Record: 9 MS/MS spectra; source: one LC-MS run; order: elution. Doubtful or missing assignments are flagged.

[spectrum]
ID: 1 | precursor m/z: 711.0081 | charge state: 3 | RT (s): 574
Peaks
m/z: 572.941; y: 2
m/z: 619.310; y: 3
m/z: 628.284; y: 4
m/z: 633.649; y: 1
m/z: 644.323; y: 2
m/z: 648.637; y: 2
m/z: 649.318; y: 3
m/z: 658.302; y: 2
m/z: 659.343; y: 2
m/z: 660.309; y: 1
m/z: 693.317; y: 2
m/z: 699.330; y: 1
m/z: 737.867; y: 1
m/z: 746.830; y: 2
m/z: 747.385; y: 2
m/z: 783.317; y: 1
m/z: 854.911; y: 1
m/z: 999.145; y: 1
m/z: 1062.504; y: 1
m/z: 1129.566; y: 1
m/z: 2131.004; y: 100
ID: none found

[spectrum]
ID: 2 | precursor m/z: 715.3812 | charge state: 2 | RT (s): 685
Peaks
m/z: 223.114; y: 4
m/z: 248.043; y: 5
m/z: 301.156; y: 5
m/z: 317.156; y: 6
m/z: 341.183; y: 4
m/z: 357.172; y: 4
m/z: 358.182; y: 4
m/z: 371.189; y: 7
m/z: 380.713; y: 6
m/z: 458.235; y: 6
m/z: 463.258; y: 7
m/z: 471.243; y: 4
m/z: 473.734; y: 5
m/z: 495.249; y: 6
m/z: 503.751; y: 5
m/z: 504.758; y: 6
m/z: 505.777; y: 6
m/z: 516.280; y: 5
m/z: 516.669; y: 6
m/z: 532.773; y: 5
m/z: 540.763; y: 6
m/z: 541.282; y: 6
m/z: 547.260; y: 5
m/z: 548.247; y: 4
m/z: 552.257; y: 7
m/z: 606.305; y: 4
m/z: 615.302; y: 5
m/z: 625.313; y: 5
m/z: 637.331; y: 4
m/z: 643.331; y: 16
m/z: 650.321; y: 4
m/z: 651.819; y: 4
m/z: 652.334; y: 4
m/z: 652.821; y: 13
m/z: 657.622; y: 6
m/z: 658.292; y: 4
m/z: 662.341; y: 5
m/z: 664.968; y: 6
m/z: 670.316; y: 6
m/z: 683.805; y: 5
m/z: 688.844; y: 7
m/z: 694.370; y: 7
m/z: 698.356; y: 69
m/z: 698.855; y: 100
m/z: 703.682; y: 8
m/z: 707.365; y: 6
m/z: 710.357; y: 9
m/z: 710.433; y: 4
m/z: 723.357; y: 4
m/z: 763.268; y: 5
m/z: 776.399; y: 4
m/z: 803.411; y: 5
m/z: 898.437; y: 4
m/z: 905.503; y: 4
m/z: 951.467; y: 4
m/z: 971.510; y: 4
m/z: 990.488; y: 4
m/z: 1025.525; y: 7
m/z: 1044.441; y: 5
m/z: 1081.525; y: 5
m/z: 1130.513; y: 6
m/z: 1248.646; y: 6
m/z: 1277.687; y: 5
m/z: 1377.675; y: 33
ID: no reliable match

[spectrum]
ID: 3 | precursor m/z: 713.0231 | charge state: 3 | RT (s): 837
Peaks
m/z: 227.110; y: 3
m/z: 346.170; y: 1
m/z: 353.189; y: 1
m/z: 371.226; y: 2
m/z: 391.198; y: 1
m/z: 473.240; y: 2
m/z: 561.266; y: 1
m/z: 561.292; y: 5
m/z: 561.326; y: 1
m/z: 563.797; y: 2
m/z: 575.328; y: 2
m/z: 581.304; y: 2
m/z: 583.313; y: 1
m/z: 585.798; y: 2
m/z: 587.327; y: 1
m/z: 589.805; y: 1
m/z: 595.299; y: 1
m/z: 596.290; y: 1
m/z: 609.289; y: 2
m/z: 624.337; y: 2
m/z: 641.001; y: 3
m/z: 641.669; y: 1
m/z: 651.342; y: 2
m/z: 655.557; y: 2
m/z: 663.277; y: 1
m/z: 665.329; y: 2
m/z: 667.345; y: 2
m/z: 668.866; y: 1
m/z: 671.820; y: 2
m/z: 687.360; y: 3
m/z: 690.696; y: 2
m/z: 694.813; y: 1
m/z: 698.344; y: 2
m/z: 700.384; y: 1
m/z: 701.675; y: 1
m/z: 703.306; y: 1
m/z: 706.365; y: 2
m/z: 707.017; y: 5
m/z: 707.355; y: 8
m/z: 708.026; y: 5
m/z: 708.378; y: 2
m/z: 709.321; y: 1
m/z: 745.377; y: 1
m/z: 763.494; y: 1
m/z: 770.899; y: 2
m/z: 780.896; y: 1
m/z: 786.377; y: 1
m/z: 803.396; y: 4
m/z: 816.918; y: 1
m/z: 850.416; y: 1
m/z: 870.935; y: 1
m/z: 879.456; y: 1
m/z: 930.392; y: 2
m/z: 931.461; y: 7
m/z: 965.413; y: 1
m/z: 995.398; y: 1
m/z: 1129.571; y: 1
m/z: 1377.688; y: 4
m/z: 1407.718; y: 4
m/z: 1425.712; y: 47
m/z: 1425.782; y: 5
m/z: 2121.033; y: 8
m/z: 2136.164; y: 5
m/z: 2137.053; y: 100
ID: ESYKAEQEKLQNQIDSAR
Match probability: 0.90
Modifications: none
Monoisotopic mass: 2136.0447 Da
Matched intensity: 49%
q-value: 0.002
Ions assigned: y5 561.292, y7 +NQ 803.396, y8 +Q 931.461, y11++ +EKL 651.342, y15++ 879.456, b8 965.413, y7-NH3 786.377, y12-H2O++ 706.365, y15-NH3++ 870.935, b5-H2O 561.266, prec-H2O+++ 707.017, prec-NH3+++ 707.355, prec 2137.053

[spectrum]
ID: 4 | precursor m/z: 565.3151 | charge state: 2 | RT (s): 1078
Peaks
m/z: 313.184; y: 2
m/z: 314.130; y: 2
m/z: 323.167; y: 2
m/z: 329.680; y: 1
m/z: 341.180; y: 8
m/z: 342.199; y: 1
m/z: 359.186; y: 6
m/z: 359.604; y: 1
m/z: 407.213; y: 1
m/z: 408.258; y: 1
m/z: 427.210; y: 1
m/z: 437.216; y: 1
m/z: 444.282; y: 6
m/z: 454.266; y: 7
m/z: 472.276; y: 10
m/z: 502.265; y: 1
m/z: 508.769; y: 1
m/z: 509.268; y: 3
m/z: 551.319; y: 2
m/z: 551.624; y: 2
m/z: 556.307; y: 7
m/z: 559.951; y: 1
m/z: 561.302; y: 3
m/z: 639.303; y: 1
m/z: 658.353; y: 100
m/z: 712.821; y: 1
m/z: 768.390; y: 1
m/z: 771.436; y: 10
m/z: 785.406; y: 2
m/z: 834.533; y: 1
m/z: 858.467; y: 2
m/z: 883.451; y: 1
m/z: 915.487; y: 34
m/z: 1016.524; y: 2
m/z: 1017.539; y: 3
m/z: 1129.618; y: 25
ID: not identified

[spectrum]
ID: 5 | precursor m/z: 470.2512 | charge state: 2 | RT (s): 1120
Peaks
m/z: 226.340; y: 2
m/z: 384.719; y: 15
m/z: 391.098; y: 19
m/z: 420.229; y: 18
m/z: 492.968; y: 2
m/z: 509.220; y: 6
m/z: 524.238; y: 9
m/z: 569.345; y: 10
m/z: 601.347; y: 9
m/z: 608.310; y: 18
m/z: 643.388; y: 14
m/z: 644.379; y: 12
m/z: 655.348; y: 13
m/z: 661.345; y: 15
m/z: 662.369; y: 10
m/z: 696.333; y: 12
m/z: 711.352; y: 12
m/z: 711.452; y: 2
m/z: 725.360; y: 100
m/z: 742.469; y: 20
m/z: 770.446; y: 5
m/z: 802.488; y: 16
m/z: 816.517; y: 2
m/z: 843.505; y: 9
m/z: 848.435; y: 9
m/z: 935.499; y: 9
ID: TLVMYQGK
Match probability: 0.25
Ions assigned: y6 725.360, b5 608.310

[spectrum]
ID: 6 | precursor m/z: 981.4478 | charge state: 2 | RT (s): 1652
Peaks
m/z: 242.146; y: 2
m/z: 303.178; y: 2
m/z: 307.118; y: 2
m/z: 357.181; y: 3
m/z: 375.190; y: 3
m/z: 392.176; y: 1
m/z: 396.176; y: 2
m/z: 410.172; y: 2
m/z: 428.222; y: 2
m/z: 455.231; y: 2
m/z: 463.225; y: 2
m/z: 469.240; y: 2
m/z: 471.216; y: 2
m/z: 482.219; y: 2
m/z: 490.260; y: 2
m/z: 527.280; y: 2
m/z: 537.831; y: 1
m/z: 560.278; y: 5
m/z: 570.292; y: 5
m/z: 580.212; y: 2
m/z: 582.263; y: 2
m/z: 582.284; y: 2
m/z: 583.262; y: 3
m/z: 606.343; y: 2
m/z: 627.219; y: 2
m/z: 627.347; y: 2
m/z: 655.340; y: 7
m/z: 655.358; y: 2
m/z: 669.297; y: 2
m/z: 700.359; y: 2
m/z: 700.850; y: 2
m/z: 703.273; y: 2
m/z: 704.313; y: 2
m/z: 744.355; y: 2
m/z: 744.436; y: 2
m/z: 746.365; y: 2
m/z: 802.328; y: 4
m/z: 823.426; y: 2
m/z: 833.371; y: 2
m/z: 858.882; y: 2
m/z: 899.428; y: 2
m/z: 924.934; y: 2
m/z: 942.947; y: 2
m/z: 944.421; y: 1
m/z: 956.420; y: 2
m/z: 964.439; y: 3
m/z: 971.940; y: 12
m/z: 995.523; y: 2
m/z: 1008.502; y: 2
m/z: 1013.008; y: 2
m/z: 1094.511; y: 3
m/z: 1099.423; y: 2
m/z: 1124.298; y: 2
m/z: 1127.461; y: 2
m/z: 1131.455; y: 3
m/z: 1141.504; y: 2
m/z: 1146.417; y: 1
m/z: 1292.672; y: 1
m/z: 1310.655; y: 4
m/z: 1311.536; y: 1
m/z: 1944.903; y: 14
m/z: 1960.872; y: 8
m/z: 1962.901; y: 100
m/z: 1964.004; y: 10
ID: no reliable match

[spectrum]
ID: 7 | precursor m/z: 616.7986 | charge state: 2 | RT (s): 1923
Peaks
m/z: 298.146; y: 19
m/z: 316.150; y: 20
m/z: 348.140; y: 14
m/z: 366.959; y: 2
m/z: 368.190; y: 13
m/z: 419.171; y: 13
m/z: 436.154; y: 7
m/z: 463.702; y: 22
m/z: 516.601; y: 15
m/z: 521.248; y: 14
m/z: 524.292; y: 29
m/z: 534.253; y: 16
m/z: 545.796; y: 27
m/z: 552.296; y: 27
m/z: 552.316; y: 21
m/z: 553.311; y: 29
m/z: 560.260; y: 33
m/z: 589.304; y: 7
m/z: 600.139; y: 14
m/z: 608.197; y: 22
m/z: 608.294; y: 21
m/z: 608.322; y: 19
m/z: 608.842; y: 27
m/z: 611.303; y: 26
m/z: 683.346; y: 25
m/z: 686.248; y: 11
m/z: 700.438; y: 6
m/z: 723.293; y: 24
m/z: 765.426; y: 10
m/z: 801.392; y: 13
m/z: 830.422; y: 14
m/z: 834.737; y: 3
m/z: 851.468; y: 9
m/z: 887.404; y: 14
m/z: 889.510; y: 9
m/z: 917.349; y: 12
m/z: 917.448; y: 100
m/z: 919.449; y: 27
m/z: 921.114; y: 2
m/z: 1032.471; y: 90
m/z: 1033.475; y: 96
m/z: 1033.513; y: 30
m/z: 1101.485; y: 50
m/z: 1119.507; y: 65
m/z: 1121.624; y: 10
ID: LSDSFMELYK
Match probability: 0.98
Modifications: none
Monoisotopic mass: 1231.5795 Da
Matched intensity: 51%
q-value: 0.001
Ions assigned: y4 552.296, y5 +M 683.346, y6 +F 830.422, y7 +S 917.448, y8 +D 1032.471, y9 +S 1119.507, y9++ 560.260, b3 +LSD 316.150, y9-H2O 1101.485, prec-NH3++ 608.294, int(FMEL) 521.248, y8 iso1 1033.475

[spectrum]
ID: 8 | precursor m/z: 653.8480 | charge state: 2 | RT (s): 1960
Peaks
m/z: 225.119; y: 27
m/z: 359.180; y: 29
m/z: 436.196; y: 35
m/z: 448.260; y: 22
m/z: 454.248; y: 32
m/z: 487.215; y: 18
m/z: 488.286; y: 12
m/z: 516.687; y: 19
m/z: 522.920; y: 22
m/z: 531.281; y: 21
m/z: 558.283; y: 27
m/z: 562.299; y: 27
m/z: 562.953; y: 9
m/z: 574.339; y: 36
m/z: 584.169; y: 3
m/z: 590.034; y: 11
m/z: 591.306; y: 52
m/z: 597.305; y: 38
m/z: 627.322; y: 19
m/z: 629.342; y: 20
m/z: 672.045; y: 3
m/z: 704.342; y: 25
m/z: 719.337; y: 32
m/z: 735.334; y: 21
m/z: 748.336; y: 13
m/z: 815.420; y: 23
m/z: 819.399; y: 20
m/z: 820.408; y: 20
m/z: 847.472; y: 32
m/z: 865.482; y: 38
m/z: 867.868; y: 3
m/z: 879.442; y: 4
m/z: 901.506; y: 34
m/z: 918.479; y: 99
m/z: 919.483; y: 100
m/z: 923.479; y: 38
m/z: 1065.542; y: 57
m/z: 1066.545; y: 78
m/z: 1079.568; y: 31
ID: LQFVDITVDEK
Match probability: 0.90
Modifications: none
Monoisotopic mass: 1305.6816 Da
Matched intensity: 37%
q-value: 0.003
From protein: Glycosyltransferase (UGT71AT2, A0A977TIC9)
Ions assigned: y5 591.306, y7 +DI 819.399, y8 +V 918.479, y9 +F 1065.542, y10++ +Q 597.305, b4 488.286, b2-NH3 225.119, y7 iso1 820.408, y8 iso1 919.483

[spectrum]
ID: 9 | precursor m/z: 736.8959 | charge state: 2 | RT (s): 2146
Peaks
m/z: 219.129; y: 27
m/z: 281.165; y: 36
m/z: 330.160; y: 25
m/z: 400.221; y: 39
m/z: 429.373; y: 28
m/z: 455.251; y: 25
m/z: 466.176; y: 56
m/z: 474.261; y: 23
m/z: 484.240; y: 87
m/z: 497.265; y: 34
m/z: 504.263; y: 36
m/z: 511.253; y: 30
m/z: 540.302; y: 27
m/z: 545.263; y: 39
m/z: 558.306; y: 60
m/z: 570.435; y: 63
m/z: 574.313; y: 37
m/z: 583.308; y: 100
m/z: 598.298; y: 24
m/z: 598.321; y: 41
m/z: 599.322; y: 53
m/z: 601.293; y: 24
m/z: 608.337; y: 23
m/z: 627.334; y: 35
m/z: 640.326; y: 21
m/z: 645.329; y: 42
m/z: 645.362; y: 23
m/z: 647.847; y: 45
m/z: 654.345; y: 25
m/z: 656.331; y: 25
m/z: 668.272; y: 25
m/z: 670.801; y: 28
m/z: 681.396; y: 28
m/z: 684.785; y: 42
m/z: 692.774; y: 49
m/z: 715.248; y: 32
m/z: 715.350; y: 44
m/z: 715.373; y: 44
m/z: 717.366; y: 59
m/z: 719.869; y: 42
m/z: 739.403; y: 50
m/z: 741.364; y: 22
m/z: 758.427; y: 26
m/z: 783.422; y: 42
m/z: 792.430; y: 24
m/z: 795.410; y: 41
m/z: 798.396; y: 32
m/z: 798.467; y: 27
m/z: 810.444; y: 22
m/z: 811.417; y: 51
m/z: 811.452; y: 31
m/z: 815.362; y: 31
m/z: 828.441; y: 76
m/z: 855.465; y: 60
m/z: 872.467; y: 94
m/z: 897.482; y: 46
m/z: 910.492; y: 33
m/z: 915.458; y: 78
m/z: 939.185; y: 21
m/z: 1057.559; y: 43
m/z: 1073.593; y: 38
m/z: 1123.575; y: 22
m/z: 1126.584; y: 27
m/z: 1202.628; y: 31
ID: AVETTVNISPIETV
Match probability: 0.90
Modifications: none
Monoisotopic mass: 1471.7770 Da
Matched intensity: 32%
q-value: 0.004
Ions assigned: y2 +TV 219.129, y5 +PIE 558.306, y6 +S 645.329, y7 +I 758.427, y8 +N 872.467, b7 715.350, b8 +I 828.441, b9 +S 915.458, y3-H2O 330.160, y5-H2O 540.302, y6-H2O 627.334, b5-H2O 484.240, b6-H2O 583.308, b8-H2O 810.444, b8-NH3 811.417

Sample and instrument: Taxon: Nicotiana benthamiana. Agroinfiltrated leaves; biotin 200 µM for 6 h; RIPA lysis, desalting, streptavidin bead enrichment, on-bead trypsin digestion; nanoElute 2 with timsTOF Pro 2, DDA. Anti-Flag immunoprecipitation runs on Q Exactive Plus. Experimental condition: material: leaf; treatment: TurboID-EYFP-p14 (bait); extract: streptavidin enrichment of biotinylated proteins; dose: 200 µM biotin; time: 40 h post-infiltration plus 6 h biotin; method: timsTOF Pro 2, DDA. Digestion was done with trypsin.